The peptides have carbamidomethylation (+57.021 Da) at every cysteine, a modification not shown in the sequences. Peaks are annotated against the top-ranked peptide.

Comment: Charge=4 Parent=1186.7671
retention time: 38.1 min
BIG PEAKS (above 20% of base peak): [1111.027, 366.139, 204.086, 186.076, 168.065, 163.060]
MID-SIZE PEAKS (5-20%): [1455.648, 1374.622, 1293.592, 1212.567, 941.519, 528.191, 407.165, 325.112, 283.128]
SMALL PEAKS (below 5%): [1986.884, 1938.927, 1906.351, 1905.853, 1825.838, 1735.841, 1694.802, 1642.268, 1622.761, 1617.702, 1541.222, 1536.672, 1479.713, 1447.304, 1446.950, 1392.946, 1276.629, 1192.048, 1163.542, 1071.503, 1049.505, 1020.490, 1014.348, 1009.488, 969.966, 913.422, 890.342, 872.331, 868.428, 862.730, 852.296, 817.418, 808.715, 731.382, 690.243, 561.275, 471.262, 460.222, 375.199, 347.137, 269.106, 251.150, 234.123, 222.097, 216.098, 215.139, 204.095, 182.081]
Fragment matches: 168.065 (HexNAc-2H2O oxonium) | 186.076 (HexNAc-H2O oxonium) | 204.086 (HexNAc oxonium) | 216.098 (int QS) | 269.106 (b2) | 366.139 (HexHexNAc oxonium) | 375.199 (y4) | 471.262 (y9++) | 528.191 (Hex2HexNAc oxonium) | 561.275 (y5) | 731.382 (y7) | 872.331 (b7-H2O) | 890.342 (b7) | 941.519 (y9) | 1642.268 (Y1++) | 1905.853 (Y4++) | 1906.351 (Y4++ isotope) | 1986.884 (Y5++)
Candidates:
#1 MHYDQSQPPYYN[+1663.6082]VTAMNVPIAVWNGGK	fairly confident, 90%
Mods: an N-glycan of composition HexNAc5Hex4 on N12
Molecular formula: C203H307N41O85S2
Explained intensity: 55%
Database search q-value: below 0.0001
Neutral mass: 4743.039 Da

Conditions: Cleaved with trypsin. These are HCD spectra.